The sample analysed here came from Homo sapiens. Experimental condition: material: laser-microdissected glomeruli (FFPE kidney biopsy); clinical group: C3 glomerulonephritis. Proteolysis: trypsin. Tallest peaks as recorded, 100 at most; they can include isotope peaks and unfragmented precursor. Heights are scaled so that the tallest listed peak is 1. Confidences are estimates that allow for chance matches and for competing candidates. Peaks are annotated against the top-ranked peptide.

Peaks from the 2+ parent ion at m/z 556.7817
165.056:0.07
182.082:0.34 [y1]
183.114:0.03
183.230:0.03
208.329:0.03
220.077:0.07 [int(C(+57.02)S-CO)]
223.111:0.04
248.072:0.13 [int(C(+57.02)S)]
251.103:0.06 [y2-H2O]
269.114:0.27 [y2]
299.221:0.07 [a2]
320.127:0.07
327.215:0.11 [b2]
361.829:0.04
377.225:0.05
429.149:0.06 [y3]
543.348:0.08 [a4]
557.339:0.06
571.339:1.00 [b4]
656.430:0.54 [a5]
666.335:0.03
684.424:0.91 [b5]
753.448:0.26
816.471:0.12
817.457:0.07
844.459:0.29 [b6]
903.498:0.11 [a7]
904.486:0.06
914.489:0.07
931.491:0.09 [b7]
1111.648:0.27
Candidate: (+57.02)-RLPFIC(+57.02)SY
Conf.: 70%
Also possible: anything else 30%
Observed mass: 1111.549 Da